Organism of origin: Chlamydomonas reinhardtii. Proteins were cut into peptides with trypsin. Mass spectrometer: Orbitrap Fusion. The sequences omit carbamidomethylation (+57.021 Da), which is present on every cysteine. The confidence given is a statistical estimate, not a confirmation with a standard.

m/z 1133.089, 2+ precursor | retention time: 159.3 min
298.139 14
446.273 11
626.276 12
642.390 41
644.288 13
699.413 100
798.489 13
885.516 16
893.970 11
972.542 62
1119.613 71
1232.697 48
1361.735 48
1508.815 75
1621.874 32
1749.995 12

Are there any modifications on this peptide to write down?
None to report.

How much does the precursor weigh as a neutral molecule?
In daltons, 2264.163, from (m/z − 1.00728) × 2.

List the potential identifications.
DVTEAQLFELFSSVGPVASIR
Conf.: 99%

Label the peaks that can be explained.
699.413 is y7 | 1508.815 is y14 | 1119.613 is y11 | 972.542 is y10 | 1361.735 is y13 | 1232.697 is y12 | 642.390 is y6 | 1621.874 is y15 | 885.516 is y9 | 298.139 is b3-18 | 798.489 is y8 | 644.288 is b6 | 626.276 is b6-18 | 446.273 is y4

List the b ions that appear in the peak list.
b6.

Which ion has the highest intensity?
The peak at m/z 699.413 comes from y7, that is, the last 7 residues (GPVASIR), charge 1+.

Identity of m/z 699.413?
The peak at m/z 699.413 is the ion y7, which here means the last 7 residues (GPVASIR), charge 1+.